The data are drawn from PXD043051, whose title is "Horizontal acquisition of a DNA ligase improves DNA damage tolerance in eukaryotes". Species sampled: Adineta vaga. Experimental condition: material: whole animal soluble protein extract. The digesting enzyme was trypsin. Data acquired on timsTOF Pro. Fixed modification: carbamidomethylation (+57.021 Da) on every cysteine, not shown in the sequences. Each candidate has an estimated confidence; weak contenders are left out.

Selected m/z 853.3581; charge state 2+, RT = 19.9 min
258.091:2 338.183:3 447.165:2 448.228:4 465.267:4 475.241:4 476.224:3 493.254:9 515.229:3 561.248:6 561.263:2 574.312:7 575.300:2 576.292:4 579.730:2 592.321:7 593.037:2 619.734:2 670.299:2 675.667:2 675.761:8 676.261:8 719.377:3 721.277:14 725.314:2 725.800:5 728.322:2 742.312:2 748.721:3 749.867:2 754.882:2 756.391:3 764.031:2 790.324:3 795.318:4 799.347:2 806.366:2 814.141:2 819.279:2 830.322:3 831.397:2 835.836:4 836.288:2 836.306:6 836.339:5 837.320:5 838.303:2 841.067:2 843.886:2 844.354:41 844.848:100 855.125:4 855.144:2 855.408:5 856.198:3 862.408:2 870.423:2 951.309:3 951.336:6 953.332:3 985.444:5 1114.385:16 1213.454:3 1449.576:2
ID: QQVHVYDDCPECR - almost certain
Monoisotopic mass: 1704.6984 Da
Cleavages seen: 8 of 12
Protein: Uncharacterized protein (EDS130_LOCUS29564, A0A813WES8)
Residues: 241-253
Neutral mass: 1704.702 Da
Interpreted peaks: y_4 561.248, y_5 721.277, y_6 836.306, y_7 951.336, y_8 1114.385, y_9 1213.454, y_10++ 675.761, y_11 1449.576, b_4 493.254, b_5 592.321, b_7 870.423, b_8 985.444, y_3-NH3 447.165, y_6-NH3 819.279, b_3-H2O 338.183, b_4-H2O 475.241, b_4-NH3 476.224, b_5-H2O 574.312, b_5-NH3 575.300, prec-H2O++ 844.354, prec-NH3++ 844.848, int CP 258.091, int HVYD 515.229, y_10++ 13C 676.261